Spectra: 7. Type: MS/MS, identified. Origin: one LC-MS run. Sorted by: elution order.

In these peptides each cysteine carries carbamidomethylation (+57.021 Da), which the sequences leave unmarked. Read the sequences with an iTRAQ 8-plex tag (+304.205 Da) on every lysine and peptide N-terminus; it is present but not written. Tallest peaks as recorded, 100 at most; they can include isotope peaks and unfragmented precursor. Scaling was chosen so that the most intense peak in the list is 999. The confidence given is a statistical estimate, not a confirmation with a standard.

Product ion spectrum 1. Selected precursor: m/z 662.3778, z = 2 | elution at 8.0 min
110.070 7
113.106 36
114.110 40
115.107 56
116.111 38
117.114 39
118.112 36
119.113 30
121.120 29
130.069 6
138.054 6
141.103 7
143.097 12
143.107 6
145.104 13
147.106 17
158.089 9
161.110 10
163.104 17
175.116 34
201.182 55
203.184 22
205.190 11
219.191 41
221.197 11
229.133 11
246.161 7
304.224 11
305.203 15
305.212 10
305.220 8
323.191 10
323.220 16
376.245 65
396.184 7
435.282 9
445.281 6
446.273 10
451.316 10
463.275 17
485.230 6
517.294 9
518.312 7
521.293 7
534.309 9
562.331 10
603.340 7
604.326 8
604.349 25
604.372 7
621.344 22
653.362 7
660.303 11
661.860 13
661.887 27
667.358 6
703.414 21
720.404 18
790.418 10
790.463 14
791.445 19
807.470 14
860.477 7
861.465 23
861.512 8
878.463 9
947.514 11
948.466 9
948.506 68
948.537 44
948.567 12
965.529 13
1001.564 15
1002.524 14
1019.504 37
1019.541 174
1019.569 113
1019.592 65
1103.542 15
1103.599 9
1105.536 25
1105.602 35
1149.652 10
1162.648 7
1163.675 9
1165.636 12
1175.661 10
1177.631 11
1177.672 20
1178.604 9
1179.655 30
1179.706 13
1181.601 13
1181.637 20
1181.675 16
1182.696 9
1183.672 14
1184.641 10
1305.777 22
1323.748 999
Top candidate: ASASVSASIAR - 0.90
Peaks accounted for: 175.116 y1, 446.273 y4, 604.349 y6, 703.414 y7, 861.465 y9, 948.506 y10, 376.245 b1, 463.275 b2, 534.309 b3, 621.344 b4, 720.404 b5, 965.529 b8, 1149.652 b10, 158.089 y1-NH3, 229.133 y2-NH3, 603.340 b4-H2O, 860.477 b7-H2O, 947.514 b8-H2O, 435.282 a2, 653.362 p-H2O 2+, 1323.748 p, 305.212 intact tag, 113.106 tag reporter, 114.110 tag reporter, 115.107 tag reporter, 116.111 tag reporter, 117.114 tag reporter, 118.112 tag reporter, 119.113 tag reporter, 121.120 tag reporter

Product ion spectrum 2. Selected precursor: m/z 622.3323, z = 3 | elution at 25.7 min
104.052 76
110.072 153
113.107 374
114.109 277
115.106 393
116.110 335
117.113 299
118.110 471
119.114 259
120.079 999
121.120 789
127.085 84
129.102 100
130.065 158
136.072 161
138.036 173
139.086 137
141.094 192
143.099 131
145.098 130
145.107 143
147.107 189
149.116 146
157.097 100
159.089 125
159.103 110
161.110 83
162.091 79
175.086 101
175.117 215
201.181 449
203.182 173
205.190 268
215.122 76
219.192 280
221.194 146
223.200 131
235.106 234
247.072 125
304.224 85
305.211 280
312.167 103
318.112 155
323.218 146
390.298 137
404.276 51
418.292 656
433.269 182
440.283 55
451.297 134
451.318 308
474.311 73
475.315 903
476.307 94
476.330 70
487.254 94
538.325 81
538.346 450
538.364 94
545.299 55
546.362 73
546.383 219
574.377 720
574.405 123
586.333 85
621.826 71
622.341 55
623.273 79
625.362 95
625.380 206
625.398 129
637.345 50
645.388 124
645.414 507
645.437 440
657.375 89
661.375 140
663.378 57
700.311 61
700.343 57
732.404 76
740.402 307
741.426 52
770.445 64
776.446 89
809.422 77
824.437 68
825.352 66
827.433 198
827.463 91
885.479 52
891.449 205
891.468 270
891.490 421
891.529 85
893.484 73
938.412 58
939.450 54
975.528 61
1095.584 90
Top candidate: QLDYGVDIAVGTPGR - 0.90
Peaks accounted for: 175.117 y1, 487.254 y5, 586.333 y6, 657.375 y7, 770.445 y8, 885.479 y9, 433.269 b1, 546.362 b2, 661.375 b3, 824.437 b4, 312.167 y3-NH3, 622.341 p 3+, 136.072 Imm-Y, 305.211 intact tag, 113.107 tag reporter, 114.109 tag reporter, 115.106 tag reporter, 116.110 tag reporter, 117.113 tag reporter, 118.110 tag reporter, 119.114 tag reporter, 121.120 tag reporter

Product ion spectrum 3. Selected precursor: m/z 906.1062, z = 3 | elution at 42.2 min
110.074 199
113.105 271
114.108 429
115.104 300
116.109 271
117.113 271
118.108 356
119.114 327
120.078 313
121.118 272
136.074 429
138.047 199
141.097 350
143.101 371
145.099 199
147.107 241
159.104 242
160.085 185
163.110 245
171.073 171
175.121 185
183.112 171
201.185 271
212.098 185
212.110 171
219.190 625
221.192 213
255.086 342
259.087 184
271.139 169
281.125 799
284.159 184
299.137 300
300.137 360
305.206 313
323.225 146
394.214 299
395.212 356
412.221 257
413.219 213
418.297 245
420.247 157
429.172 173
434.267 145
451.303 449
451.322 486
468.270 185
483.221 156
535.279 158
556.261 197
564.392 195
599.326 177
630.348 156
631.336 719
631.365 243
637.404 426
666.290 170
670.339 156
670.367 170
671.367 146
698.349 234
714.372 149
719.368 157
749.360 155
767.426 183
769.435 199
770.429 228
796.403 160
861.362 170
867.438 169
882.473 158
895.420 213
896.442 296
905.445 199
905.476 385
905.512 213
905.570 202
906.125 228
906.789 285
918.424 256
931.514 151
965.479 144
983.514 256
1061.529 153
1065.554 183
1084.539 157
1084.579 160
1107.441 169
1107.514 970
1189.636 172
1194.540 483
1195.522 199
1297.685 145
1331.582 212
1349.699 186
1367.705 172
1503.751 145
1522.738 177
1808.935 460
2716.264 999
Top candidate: YMAVVDTLSTHSPDEEYLGER - 0.99
Peaks accounted for: 175.121 y1, 895.420 y7, 1107.514 y9, 1194.540 y10, 1331.582 y11, 666.290 y11 2+, 468.270 b1, 599.326 b2, 670.367 b3, 769.435 b4, 983.514 b6, 1084.579 b7, 749.360 y6-NH3, 1367.705 b10-H2O, 796.403 b12-H2O 2+, 110.074 Imm-H, 136.074 Imm-Y, 113.105 tag reporter, 114.108 tag reporter, 115.104 tag reporter, 116.109 tag reporter, 117.113 tag reporter, 118.108 tag reporter, 119.114 tag reporter, 121.118 tag reporter, 671.367 b3 isotope

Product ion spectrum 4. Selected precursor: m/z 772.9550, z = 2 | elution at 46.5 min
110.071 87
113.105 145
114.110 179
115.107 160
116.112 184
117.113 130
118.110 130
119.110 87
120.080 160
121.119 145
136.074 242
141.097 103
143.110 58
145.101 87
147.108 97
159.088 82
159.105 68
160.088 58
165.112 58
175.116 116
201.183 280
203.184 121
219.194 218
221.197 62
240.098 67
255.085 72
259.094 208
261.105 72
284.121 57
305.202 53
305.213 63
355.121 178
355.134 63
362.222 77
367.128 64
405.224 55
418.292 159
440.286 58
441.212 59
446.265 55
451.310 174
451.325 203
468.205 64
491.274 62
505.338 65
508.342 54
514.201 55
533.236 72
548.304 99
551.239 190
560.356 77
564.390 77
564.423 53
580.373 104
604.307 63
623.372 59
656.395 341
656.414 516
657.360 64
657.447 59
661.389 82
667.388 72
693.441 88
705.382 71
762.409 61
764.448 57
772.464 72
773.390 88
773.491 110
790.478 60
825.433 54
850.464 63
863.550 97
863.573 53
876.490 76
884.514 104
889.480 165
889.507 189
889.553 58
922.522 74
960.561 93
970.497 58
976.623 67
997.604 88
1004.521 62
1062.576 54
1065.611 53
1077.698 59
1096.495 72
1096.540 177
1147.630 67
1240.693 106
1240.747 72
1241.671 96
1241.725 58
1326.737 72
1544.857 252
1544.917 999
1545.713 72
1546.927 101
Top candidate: GWLLDPISLAR - 0.90
Peaks accounted for: 175.116 y1, 446.265 y4, 656.414 y6, 884.514 y8, 997.604 y9, 548.304 b2, 661.389 b3, 889.507 b5, 764.448 p-NH3 2+, 159.088 Imm-W, 113.105 tag reporter, 114.110 tag reporter, 115.107 tag reporter, 116.112 tag reporter, 117.113 tag reporter, 118.110 tag reporter, 119.110 tag reporter, 121.119 tag reporter

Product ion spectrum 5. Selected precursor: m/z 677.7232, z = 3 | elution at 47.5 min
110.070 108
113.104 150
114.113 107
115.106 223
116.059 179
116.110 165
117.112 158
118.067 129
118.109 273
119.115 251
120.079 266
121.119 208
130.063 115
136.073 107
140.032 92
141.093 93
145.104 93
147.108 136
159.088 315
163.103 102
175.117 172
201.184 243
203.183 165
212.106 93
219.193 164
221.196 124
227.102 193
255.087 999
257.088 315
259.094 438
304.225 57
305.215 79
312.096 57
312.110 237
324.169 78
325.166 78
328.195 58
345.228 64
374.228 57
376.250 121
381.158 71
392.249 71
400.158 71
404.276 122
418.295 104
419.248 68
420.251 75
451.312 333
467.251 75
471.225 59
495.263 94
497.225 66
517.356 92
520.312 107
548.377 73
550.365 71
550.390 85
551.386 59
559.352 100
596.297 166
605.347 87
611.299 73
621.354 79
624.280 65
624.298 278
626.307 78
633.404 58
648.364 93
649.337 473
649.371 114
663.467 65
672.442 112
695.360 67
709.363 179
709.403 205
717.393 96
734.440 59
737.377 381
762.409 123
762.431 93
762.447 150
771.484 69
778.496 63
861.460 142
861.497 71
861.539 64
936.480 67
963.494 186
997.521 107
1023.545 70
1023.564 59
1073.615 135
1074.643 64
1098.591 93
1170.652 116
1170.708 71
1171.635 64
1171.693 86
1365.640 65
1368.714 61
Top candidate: SQELVPGGGMVLTLIGR - 0.90
Peaks accounted for: 175.117 y1, 345.228 y3, 559.352 y5, 672.442 y6, 1073.615 y11, 1170.652 y12, 392.249 b1, 520.312 b2, 649.337 b3, 762.431 b4, 861.497 b5, 328.195 y3-NH3, 621.354 a3, 734.440 a4, 305.215 intact tag, 113.104 tag reporter, 114.113 tag reporter, 115.106 tag reporter, 116.110 tag reporter, 117.112 tag reporter, 118.109 tag reporter, 119.115 tag reporter, 121.119 tag reporter

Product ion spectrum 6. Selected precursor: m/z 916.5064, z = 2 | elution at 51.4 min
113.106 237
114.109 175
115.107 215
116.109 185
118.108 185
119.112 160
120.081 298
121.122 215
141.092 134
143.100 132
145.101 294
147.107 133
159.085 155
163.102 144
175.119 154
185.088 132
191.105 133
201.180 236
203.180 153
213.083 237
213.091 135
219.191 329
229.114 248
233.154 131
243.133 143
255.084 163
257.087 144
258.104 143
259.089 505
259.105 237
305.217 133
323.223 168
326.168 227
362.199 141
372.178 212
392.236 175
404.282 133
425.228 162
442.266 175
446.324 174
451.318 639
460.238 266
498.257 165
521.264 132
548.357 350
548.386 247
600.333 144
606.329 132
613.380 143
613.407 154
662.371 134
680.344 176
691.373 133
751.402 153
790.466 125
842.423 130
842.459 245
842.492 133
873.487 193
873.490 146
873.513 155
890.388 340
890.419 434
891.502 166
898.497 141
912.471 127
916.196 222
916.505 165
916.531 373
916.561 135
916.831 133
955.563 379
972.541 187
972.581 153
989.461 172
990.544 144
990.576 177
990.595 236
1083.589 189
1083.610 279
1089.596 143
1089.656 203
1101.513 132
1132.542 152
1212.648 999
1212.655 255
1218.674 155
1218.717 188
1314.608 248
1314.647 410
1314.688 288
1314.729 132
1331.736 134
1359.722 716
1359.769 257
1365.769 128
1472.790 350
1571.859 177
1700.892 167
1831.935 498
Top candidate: HTGIEIQEFIVEI - 0.99
Peaks accounted for: 990.544 y8, 442.266 b1, 600.333 b3, 842.459 b5, 955.563 b6, 1083.610 b7, 1212.655 b8, 1359.722 b9, 1472.790 b10, 1571.859 b11, 1700.892 b12, 243.133 y2-H2O, 972.541 y8-H2O, 916.505 p 2+, 113.106 tag reporter, 114.109 tag reporter, 115.107 tag reporter, 116.109 tag reporter, 118.108 tag reporter, 119.112 tag reporter, 121.122 tag reporter

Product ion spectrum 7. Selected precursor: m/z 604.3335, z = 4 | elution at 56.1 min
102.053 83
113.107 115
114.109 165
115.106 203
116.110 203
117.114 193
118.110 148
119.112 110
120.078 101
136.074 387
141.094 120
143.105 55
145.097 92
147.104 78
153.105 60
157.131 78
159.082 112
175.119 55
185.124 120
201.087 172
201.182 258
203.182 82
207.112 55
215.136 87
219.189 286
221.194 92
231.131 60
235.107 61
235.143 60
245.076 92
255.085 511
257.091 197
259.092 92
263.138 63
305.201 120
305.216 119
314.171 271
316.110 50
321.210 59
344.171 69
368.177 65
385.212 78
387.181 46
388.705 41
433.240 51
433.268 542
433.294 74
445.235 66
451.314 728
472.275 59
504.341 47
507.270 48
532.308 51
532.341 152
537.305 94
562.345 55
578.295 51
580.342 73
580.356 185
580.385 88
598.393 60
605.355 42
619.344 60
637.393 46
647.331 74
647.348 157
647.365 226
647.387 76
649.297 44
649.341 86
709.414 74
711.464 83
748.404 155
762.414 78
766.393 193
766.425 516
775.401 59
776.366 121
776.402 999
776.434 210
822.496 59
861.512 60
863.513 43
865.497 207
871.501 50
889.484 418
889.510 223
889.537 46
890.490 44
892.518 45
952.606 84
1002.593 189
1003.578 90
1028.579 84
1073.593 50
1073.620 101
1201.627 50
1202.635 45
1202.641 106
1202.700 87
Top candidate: QVDEILAELAYVGEEK - 0.99
Peaks accounted for: 451.314 y1, 580.356 y2, 709.414 y3, 766.425 y4, 865.497 y5, 433.268 b1, 532.341 b2, 647.365 b3, 776.402 b4, 889.484 b5, 1002.593 b6, 1073.620 b7, 1202.641 b8, 562.345 y2-H2O, 748.404 y4-H2O, 504.341 a2, 201.087 internal-AE, 207.112 internal-AY-CO, 235.107 internal-AY, 235.143 internal-YV-CO, 245.076 internal-DE, 259.092 internal-EE, 263.138 internal-YV, 314.171 internal-LAE, 136.074 Imm-Y, 113.107 tag reporter, 114.109 tag reporter, 115.106 tag reporter, 116.110 tag reporter, 117.114 tag reporter, 118.110 tag reporter, 119.112 tag reporter, 890.490 b5 isotope

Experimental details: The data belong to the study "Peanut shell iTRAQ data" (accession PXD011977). Species: Arachis hypogaea. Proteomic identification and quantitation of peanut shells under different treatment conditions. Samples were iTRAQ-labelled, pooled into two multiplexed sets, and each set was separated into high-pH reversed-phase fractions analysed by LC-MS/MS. Sample details: run type: fraction series; material: shell; extract: high-pH reversed-phase peptide fraction; itraq channels: mixed treatment conditions. The digest was prepared with trypsin. The measurements were made on TripleTOF 5600.